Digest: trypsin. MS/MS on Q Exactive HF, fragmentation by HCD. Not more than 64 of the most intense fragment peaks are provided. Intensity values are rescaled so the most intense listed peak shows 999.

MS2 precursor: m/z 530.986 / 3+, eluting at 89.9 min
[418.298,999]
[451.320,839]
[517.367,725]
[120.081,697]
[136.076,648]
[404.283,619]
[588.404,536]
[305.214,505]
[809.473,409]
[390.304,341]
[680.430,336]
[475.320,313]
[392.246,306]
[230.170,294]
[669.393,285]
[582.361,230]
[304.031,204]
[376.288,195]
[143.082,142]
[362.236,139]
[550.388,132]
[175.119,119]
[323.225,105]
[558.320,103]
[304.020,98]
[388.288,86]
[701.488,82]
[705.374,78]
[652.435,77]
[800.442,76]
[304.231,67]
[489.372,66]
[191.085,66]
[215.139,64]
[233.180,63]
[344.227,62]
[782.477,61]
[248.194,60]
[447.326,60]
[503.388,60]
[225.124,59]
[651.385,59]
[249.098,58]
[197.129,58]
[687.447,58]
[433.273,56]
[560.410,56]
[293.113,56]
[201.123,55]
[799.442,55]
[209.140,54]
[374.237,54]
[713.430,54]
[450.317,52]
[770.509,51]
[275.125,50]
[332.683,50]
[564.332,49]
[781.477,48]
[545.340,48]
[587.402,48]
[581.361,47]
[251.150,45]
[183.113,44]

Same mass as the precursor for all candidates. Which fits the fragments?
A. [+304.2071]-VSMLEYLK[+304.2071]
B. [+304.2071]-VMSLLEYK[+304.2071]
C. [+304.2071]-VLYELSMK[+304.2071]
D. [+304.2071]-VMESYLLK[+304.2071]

Answer: C

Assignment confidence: 99%
Fragment matches: 136.076 is immonium Y; 305.214 is tag ion; 376.288 is a1; 404.283 is b1; 451.320 is y1; 489.372 is a2; 517.367 is b2; 582.361 is y2; 651.385 is y3-H2O; 652.435 is a3; 669.393 is y3; 680.430 is b3; 781.477 is a4; 782.477 is y4; 809.473 is b4